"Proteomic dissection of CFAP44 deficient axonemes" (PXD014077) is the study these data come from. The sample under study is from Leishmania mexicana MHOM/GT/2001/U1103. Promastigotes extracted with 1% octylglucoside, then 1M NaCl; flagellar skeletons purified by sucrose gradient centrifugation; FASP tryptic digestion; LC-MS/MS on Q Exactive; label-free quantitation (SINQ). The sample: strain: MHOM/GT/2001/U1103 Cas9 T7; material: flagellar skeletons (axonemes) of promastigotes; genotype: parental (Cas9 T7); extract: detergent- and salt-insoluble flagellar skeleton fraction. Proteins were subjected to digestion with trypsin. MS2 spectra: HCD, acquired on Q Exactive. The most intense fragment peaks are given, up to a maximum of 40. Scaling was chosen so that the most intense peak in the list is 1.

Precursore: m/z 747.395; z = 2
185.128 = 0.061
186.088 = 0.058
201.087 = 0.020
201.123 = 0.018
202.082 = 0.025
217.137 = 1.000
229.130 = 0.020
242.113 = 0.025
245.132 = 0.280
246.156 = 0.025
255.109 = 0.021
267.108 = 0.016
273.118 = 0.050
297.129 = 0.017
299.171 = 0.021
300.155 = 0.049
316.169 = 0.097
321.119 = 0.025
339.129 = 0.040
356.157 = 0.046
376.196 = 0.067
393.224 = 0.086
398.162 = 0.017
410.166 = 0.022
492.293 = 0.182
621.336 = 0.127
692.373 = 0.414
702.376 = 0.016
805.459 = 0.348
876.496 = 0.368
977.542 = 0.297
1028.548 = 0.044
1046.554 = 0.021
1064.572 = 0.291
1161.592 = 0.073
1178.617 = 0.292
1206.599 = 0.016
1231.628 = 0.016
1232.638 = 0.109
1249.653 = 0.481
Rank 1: MIANSTAIAEVFAR
Probability: 0.99
Theoretical neutral mass: 1492.7708 Da; Intensity explained: 94%; Termini: one end was not made by the enzyme; Residues whose order the peaks leave open: M1-I2, A13-R14
Matched peaks:
185.128 = 0.061 = int(IA)
186.088 = 0.058 = int(AN)
201.087 = 0.020 = int(AE)
201.123 = 0.018 = unknown
202.082 = 0.025 = int(NS)
217.137 = 1.000 = a2
229.130 = 0.020 = y2-NH3
242.113 = 0.025 = unknown
245.132 = 0.280 = b2
246.156 = 0.025 = y2
255.109 = 0.021 = int(ANS-H2O)
267.108 = 0.016 = unknown
273.118 = 0.050 = int(ANS)
297.129 = 0.017 = unknown
299.171 = 0.021 = int(IAN)
300.155 = 0.049 = int(AEV)
316.169 = 0.097 = b3
321.119 = 0.025 = unknown
339.129 = 0.040 = unknown
356.157 = 0.046 = unknown
376.196 = 0.067 = y3-NH3
393.224 = 0.086 = y3
398.162 = 0.017 = unknown
410.166 = 0.022 = unknown
492.293 = 0.182 = y4
621.336 = 0.127 = y5
692.373 = 0.414 = y6
702.376 = 0.016 = unknown
805.459 = 0.348 = y7
876.496 = 0.368 = y8
977.542 = 0.297 = y9
1028.548 = 0.044 = unknown
1046.554 = 0.021 = y10-H2O
1064.572 = 0.291 = y10
1161.592 = 0.073 = y11-NH3
1178.617 = 0.292 = y11
1206.599 = 0.016 = unknown
1231.628 = 0.016 = unknown
1232.638 = 0.109 = y12-NH3
1249.653 = 0.481 = y12